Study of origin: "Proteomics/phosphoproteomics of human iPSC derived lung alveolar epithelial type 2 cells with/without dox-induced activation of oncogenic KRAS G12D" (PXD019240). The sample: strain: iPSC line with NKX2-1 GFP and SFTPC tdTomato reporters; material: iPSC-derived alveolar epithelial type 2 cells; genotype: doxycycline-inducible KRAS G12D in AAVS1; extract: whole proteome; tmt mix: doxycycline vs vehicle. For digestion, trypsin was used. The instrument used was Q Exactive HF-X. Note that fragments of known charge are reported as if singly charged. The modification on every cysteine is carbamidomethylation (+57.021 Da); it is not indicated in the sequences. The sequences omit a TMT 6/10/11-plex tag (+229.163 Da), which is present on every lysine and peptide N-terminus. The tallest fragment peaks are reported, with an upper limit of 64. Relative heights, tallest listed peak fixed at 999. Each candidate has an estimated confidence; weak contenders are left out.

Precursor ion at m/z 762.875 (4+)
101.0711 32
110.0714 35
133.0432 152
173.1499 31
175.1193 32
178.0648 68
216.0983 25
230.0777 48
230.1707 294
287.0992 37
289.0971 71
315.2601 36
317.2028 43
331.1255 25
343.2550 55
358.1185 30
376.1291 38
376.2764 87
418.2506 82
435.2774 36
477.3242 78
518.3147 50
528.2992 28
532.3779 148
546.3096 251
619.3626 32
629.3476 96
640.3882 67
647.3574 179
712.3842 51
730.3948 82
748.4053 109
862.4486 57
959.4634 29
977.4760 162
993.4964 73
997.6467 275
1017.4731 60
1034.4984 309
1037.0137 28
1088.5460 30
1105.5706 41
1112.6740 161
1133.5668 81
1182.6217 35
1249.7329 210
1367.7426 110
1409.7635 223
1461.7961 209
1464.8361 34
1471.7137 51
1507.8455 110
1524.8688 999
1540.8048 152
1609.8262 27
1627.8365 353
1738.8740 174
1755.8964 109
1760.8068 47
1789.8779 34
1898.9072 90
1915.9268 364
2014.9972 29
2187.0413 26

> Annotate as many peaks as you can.
- y1 +K, 376.2764
- y2 +T, 477.3242
- y3 +Y, 640.3882
- y4 +K, 997.6467
- y5 +D, 1112.6740
- y6 +H, 1249.7329
- y7 +C, 1409.7635
- y8 +M, 1540.8048
- y9 +S, 1627.8365
- y10 +Q, 1755.8964
- y11 +C, 1915.9268
- y12 +V, 2014.9972
- y14 +DG, 2187.0413
- b1 +S, 317.2028
- b2 +T, 418.2506
- b3 +Q, 546.3096
- b4 +T, 647.3574
- b5 +T, 748.4053
- b6 +N, 862.4486
- b7 +D, 977.4760
- b8 +G, 1034.4984
- b9 +V, 1133.5668
- y9-H2O, 1609.8262
- y10-NH3, 1738.8740
- y11-NH3, 1898.9072
- b3-H2O, 528.2992
- b4-H2O, 629.3476
- b5-H2O, 730.3948
- b7-H2O, 959.4634
- b8-NH3, 1017.4731
- a3, 518.3147
- a4, 619.3626
- a9, 1105.5706
- int(TN), 216.0983
- int(ND), 230.0777
- int(NDG), 287.0992
- int(CQ), 289.0971
- int(TND), 331.1255
- int(CQS-H2O), 358.1185
- int(CQS), 376.1291
- imm. Q, 101.0711
- imm. H, 110.0714
- imm. C(cam), 133.0432
- cleaved tag, 230.1707

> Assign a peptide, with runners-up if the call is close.
STQTTNDGVCQSMCHDKYTK
Chance of being right: 99%

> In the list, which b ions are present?
b1, b2, b3, b4, b5, b6, b7, b8 and b9.

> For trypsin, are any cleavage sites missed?
1; cleavage was missed after K17.

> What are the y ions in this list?
y1, y2, y3, y4, y5, y6, y7, y8, y9, y10, y11, y12 and y14.

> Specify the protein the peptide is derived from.
Zinc finger MYND domain-containing protein 11 (ZMYND11, Q15326), residues 454 to 473.